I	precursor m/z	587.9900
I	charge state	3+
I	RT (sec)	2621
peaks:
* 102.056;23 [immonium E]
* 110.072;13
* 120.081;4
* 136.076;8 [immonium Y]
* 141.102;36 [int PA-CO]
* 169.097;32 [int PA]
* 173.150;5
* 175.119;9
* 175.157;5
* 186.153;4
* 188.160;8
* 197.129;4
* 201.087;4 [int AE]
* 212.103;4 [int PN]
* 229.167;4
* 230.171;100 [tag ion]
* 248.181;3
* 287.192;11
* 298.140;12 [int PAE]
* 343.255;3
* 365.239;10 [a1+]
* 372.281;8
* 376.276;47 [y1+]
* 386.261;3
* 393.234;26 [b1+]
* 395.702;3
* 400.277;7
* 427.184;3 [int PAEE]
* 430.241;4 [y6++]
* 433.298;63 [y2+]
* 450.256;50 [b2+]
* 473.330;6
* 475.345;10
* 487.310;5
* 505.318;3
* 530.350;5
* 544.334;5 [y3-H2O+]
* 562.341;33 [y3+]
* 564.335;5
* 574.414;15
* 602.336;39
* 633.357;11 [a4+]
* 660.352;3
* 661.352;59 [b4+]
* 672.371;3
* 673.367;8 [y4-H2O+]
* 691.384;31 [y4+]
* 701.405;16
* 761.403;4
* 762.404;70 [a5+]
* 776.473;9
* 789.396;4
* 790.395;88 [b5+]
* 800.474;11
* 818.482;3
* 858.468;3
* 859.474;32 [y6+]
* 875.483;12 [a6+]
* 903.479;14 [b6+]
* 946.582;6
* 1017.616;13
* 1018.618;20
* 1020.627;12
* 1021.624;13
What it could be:
#1 [+229.1629]-YGPNELPAEEGK[+229.1629] (near certain)
Formula: C73[13C]8H126N16[15N]2O25
Calculated monoisotopic mass: 1760.9351 Da
Mass error: +7.4 ppm
Intensity explained: 72%
Bonds covered: 9 of 11
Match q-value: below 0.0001
Species: Mus musculus
Measured neutral mass: 1760.948 Da
Residues whose order the peaks leave open: P3-N4, P7-A8

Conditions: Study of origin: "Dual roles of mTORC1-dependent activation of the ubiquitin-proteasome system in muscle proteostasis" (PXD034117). In terms of species, the sample is from Mus musculus. Sample details: material: skeletal muscle. Protease used: trypsin. The mass spectrometer was Q Exactive HF.